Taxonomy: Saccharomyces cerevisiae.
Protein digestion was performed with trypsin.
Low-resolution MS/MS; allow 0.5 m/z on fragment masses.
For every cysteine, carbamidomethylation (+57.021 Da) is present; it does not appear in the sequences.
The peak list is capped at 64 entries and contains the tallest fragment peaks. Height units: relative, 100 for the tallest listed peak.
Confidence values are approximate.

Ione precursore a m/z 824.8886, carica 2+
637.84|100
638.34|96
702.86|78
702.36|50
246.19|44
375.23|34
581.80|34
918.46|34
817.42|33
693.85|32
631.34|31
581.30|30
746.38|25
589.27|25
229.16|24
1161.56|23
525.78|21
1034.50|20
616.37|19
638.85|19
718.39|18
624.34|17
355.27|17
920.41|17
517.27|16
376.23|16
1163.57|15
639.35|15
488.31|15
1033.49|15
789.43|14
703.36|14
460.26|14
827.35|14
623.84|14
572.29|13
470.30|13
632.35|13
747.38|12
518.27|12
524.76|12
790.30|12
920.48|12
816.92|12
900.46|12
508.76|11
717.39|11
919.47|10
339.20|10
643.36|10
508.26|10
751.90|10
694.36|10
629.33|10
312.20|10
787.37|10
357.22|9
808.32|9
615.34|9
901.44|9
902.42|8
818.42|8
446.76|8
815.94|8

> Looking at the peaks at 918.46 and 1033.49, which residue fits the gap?
Gap of 115.03 observed, consistent with residue mass 115.03 for aspartate (D).

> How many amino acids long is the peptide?
Length: 14 residues.

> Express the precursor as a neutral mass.
Multiplying (m/z − 1.00728) by 2 gives a neutral mass of 1647.763 Da.

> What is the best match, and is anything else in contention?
{"LIQM(+15.99)EDATDQIEVQ": 0.99}

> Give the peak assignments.
246.19 y2; 375.23 y3; 918.46 b8; 817.42 b7; 631.34 b5; 746.38 b6; 229.16 y2-NH3; 1161.56 b10; 616.37 y5; 718.39 a6; 355.27 b3; 488.31 y4; 1033.49 b9; 789.43 a7; 470.30 y4-H2O; 632.35 b5 isotope; 747.38 b6 isotope; 900.46 b8-H2O; 919.47 b8 isotope; 357.22 y3-H2O; 818.42 b7 isotope; 815.94 p-H2O++

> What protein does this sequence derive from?
V-type proton ATPase subunit a, vacuolar isoform (VPH1, P32563), residues 121 to 134.

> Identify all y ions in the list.
y2, y3, y4 and y5.

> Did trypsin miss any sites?
No missed sites.

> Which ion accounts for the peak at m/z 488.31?
The ion observed at m/z 488.31 is y4. It represents the last 4 residues (IEVQ), charge 1+.